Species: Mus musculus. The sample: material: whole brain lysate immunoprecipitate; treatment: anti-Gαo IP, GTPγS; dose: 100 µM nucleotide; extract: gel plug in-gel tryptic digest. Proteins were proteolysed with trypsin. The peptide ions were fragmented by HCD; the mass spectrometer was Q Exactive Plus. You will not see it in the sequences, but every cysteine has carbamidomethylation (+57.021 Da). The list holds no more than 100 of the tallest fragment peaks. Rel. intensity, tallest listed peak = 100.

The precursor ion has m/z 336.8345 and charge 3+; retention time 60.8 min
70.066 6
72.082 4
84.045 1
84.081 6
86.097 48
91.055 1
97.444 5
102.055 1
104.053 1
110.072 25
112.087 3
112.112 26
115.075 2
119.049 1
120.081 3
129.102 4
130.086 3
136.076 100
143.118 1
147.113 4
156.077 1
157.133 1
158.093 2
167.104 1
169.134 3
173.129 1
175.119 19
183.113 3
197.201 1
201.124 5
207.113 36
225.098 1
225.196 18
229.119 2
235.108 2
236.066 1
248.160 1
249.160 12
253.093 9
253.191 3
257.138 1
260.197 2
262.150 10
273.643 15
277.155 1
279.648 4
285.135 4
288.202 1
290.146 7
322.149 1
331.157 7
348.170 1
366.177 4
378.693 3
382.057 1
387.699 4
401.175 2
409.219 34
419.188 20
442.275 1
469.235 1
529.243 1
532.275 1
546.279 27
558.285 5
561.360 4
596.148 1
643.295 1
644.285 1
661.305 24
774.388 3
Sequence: AYLDHFSR
Match probability: 99%
Alternative assignments: none
Calculated mass: 1007.4825 Da; Backbone bonds with an ion: 7 of 7; From protein: Inactive hydroxysteroid dehydrogenase-like protein 1 (Hsdl1, Q8BTX9); Species: Mus musculus; Neutral mass: 1007.482 Da; Stretches of unproven order: none
Identified fragments: 136.076 [immonium Y], 86.097 [immonium L/I], 207.113 [a2], 409.219 [y3], 546.279 [y4], 110.072 [immonium H], 661.305 [y5], 175.119 [y1], 273.643 [y4 2+], 249.160 [internal YL-CO], 262.150 [y2], 253.093 [internal DH], 331.157 [y5 2+], 201.124 [internal LD-CO], 366.177 [internal LDH], 387.699 [y6 2+], 285.135 [internal HF], 378.693 [y6-H2O 2+], 120.081 [immonium F], 774.388 [y6], 112.087 [immonium R-NH3], 158.093 [y1-NH3], 229.119 [internal LD], 235.108 [b2], 322.149 [y5-H2O 2+], 225.098 [internal DH-CO], 644.285 [y5-NH3], 643.295 [y5-H2O], 277.155 [internal YL], 257.138 [internal HF-CO], 469.235 [y7 2+], 529.243 [internal YLDH]